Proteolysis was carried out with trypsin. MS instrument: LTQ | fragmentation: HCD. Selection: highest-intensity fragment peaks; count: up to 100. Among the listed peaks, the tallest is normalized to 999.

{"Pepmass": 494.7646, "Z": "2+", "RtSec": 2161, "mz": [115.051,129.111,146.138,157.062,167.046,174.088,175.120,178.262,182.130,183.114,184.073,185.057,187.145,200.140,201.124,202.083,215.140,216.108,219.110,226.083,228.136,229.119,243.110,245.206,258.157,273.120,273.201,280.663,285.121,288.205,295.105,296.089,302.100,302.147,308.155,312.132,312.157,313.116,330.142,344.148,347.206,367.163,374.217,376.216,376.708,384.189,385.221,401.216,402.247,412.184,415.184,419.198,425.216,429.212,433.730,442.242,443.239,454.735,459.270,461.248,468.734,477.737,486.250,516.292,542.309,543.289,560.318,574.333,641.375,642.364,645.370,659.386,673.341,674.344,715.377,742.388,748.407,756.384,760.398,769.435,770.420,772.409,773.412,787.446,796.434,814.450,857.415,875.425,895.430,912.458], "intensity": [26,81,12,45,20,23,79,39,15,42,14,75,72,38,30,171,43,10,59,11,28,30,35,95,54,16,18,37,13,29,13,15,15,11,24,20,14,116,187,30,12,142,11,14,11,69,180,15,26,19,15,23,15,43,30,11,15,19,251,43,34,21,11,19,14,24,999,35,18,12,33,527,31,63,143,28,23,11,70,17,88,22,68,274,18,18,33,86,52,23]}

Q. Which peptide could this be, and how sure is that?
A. SNQVTGNLR - high

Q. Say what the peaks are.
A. 175.120 y1 | 288.205 y2 | 402.247 y3 | 459.270 y4 | 560.318 y5 | 280.663 y5^2 | 659.386 y6 | 787.446 y7 | 202.083 b2 | 330.142 b3 | 429.212 b4 | 385.221 y3-NH3 | 442.242 y4-NH3 | 542.309 y5-H2O | 543.289 y5-NH3 | 641.375 y6-H2O | 642.364 y6-NH3 | 769.435 y7-H2O | 770.420 y7-NH3 | 184.073 b2-H2O | 185.057 b2-NH3 | 312.132 b3-H2O | 313.116 b3-NH3 | 412.184 b4-NH3 | 174.088 a2 | 302.147 a3 | 401.216 a4 | 486.250 p-NH3^2 | 183.114 int. VT-H2O | 200.140 int. QV-CO | 201.124 int. VT | 228.136 int. QV | 243.110 int. NQ | 273.120 int. TGN
Likely also present: IDDALNATR, charge 2, m/z 494.76; its peaks: 229.119 b2 | 344.148 b3 | 347.206 y3 | 415.184 b4 | 461.248 y4 | 574.333 y5 | 645.370 y6 | 760.398 y7 | 875.425 y8